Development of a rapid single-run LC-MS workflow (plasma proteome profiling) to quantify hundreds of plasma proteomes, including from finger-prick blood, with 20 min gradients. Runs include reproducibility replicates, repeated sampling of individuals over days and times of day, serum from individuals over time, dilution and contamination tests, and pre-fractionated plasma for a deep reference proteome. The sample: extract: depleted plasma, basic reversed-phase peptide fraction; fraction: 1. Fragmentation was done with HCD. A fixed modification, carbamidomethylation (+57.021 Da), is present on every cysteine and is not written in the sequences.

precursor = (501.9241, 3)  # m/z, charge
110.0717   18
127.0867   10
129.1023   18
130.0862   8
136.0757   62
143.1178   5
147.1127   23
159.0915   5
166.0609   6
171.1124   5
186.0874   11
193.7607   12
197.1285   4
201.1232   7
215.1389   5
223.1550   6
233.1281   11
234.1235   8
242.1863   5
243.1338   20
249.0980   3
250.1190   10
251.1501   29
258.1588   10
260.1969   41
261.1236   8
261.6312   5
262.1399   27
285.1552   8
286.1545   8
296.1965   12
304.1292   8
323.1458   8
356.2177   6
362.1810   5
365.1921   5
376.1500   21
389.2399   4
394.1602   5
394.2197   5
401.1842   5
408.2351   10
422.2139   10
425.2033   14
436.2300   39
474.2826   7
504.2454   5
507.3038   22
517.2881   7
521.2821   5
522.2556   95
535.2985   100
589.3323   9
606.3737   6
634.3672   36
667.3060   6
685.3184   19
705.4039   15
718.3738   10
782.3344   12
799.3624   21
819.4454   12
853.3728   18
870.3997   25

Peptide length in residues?
Peptide length = 14 residues.

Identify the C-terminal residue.
K = lysine.

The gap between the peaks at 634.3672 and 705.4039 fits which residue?
The gap amounts to 71.0367; the matching residue is alanine (A) at residue mass 71.0371.

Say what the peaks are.
imm H at 110.0717 | y_1-H2O at 129.1023 | y_1-NH3 at 130.0862 | imm Y at 136.0757 | AV-CO internal at 143.1178 | y_1 at 147.1127 | AV internal at 171.1124 | AN internal at 186.0874 | a_2 at 223.1550 | YP-CO internal at 233.1281 | b_2 at 251.1501 | YP internal at 261.1236 | y_4²⁺ at 261.6312 | y_2 at 262.1399 | VAN internal at 285.1552 | HGGA internal at 323.1458 | b_4 at 365.1921 | PYD internal at 376.1500 | a_5 at 408.2351 | y_3 at 425.2033 | b_5 at 436.2300 | y_4-H2O at 504.2454 | a_6 at 507.3038 | b_6-H2O at 517.2881 | y_4 at 522.2556 | b_6 at 535.2985 | a_7 at 606.3737 | b_7 at 634.3672 | y_5-H2O at 667.3060 | y_5 at 685.3184 | b_8 at 705.4039 | y_6-NH3 at 782.3344 | y_6 at 799.3624 | b_9 at 819.4454 | y_7-NH3 at 853.3728 | y_7 at 870.3997

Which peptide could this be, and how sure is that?
LHGGAVVANYPYDK
Probability correct: 99%